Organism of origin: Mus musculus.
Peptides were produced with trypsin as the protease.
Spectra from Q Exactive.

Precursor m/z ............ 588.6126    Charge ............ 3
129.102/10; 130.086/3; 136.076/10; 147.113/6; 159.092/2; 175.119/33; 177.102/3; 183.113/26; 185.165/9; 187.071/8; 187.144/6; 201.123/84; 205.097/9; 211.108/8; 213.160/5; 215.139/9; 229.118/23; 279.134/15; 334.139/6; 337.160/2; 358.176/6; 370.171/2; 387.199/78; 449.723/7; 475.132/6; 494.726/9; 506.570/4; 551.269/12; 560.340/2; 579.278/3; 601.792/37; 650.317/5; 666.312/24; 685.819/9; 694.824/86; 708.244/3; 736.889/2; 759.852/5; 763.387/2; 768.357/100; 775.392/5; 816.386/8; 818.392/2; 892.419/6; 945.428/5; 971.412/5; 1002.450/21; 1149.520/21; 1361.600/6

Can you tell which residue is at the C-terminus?
R (arginine).

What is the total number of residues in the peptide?
It contains 15 residues.

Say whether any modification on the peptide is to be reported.
Nope.

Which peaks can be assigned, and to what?
- y13++, 768.357
- y12++, 694.824
- a2, 201.123
- y3, 387.199
- y10++, 601.792
- y1, 175.119
- y11++, 666.312
- b2, 229.118
- b9-NH3, 1002.450
- y9++, 551.269
- int. FG, 205.097
- int. TL, 215.139
- y8++, 494.726
- y12-H2O++, 685.819
- int. GE, 187.071
- b2-H2O, 211.108
- int. TL-CO, 187.144
- int. FGE, 334.139
- b3-H2O, 358.176
- y13-NH3++, 759.852
- y8-NH3, 971.412
- int. FG-CO, 177.102
- y3-NH3, 370.171

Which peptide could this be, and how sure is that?
EVFGETLNESRDPDR
Chance of being right: 0.99

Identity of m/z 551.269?
Identity of m/z 551.269: y9++ - the last 9 residues (LNESRDPDR), charge 2+.